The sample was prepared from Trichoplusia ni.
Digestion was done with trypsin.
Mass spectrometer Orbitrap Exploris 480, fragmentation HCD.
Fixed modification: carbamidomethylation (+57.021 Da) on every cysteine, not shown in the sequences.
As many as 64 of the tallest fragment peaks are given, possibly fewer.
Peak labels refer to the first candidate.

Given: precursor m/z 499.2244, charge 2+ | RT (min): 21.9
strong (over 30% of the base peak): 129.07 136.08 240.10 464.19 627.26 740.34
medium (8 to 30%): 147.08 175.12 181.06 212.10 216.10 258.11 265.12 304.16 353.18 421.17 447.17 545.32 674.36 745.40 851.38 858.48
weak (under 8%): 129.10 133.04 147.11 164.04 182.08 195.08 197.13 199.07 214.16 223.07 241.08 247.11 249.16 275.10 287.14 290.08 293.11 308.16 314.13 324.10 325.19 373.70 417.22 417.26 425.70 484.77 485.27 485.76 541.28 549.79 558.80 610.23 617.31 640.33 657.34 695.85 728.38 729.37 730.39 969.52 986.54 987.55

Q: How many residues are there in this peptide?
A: 7 residues in total.

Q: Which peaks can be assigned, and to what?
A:
* 133.04 = C(cam) immonium
* 136.08 = Y immonium
* 175.12 = y1
* 240.10 = b2-H2O
* 241.08 = b2-NH3
* 258.11 = b2
* 287.14 = y2-NH3
* 290.08 = int(CE)
* 304.16 = y2
* 314.13 = y4++
* 324.10 = int(YC)
* 353.18 = b3-H2O
* 425.70 = y6-H2O++
* 447.17 = y3-NH3
* 464.19 = y3
* 610.23 = y4-NH3
* 627.26 = y4
* 740.34 = y5
* 851.38 = y6-NH3

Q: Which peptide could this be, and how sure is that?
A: EQLYCER
Confidence in the match: 0.99

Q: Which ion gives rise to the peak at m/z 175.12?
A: Ion: y1. m/z: 175.12. Corresponds to the last residue (R), charge 1+.